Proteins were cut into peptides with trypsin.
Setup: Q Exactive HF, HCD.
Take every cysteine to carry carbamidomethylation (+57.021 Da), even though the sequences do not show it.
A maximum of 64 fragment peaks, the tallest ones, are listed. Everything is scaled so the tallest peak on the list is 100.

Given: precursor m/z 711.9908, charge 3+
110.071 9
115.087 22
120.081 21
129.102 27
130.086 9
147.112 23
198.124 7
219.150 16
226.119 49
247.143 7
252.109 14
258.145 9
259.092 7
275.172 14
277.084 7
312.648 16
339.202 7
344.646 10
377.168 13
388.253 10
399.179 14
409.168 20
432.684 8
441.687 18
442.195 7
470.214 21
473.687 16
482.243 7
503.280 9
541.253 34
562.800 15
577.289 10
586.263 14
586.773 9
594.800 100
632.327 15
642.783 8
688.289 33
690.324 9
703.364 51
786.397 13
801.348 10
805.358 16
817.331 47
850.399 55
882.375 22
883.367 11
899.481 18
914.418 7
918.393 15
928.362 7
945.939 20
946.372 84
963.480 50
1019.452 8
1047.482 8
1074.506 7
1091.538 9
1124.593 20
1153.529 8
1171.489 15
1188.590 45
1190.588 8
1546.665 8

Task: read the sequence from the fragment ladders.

The neutral mass of the precursor (m/z 711.9908, 3+) is 2132.951 Da.

Reading from the C-terminal end, the y series starts at water plus a proton (19.018):
y1 147.112: +128.094 = K
y2 275.172: +128.060 = Q
y3 388.253: +113.081 = L/I
y4 503.280: +115.027 = D
y5 632.327: +129.047 = E
y6 703.364: +71.037 = A
y7 850.399: +147.035 = M(+15.99)
y8 963.480: +113.081 = L/I
y9 1091.538: +128.058 = Q
y10 1188.590: +97.052 = P
From the last y ion up to MH+: 945.37 = a gap of unknown composition

Take a proton (1.007) as the start and read the b series from the N-terminus:
b? 252.109: +251.102 = perhaps H + N (order unknown)
b? 399.179: +147.070 = F
b? 470.214: +71.035 = A
b? 541.253: +71.039 = A
b? 688.289: +147.036 = M(+15.99)
b? 817.331: +129.042 = E
b? 946.372: +129.041 = E
b? 1171.489: +225.117 = perhaps P + Q (order unknown)

Sequence with mass gaps: {251.102}FAAM(ox)EEPQLM(ox)AEDLQK. Read L as L or I.

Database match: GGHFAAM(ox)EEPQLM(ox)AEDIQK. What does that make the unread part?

251.102 = GGH (calculated 251.102)
Its calculated mass is 2132.951 Da, and the precursor gives 2132.951.

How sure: 0.99
Explained peaks: 110.071 -> H immonium | 120.081 -> F immonium | 129.102 -> y1-H2O+ | 130.086 -> y1-NH3+ | 147.112 -> y1+ | 198.124 -> int PQ-CO | 226.119 -> int PQ | 252.109 -> b3+ | 258.145 -> y2-NH3+ | 259.092 -> int EE | 275.172 -> y2+ | 277.084 -> int M(ox)E | 339.202 -> int PQL | 344.646 -> b7++ | 388.253 -> y3+ | 399.179 -> b4+ | 409.168 -> b8++ | 470.214 -> b5+ | 473.687 -> b9++ | 482.243 -> y8++ | 503.280 -> y4+ | 541.253 -> b6+ | 562.800 -> y10-CH4SO++ | 594.800 -> y10++ | 632.327 -> y5+ | 642.783 -> b12++ | 688.289 -> b7+ | 703.364 -> y6+ | 786.397 -> y7-CH4SO+ | 817.331 -> b8+ | 850.399 -> y7+ | 882.375 -> b9-CH4SO+ | 899.481 -> y8-CH4SO+ | 928.362 -> b9-H2O+ | 946.372 -> b9+ | 963.480 -> y8+ | 1074.506 -> y9-NH3+ | 1091.538 -> y9+ | 1124.593 -> y10-CH4SO+ | 1171.489 -> b11+ | 1188.590 -> y10+